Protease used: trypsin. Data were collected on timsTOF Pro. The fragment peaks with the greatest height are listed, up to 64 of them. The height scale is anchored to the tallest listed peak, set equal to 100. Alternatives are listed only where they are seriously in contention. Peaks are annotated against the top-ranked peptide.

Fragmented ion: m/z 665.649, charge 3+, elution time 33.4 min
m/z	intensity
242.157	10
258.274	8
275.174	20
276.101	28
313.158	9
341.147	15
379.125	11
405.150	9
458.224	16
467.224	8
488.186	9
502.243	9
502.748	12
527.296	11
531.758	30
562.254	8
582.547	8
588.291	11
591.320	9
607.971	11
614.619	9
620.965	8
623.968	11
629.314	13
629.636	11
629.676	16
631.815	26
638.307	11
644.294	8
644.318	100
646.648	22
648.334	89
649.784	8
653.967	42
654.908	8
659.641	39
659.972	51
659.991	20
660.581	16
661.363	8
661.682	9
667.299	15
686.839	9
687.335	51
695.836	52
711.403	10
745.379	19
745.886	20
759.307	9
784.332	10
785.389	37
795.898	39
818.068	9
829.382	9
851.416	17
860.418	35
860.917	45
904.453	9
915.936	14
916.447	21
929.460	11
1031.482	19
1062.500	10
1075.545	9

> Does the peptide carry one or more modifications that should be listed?
Yes (oxidation on M1).

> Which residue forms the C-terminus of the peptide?
K = lysine.

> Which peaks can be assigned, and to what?
275.174 = y2, 276.101 = b2, 341.147 = b3-CH4SO, 405.150 = b3, 458.224 = internal QETV, 488.186 = b4-H2O, 531.758 = y8^2, 588.291 = y9^2, 631.815 = y10^2, 644.318 = precursor-CH4SO^3, 648.334 = y5, 659.641 = precursor-H2O^3, 659.972 = precursor-NH3^3, 686.839 = y11-H2O^2, 687.335 = y11-NH3^2, 695.836 = y11^2, 745.379 = y12^2, 745.886 = y12^2 isotope, 785.389 = y6, 795.898 = y13^2, 851.416 = y14-H2O^2, 860.418 = y14^2, 860.917 = y14^2 isotope, 915.936 = y15-NH3^2, 1062.500 = y8

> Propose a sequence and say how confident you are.
  M(+15.99)QETVQSINYHPFEQK 99%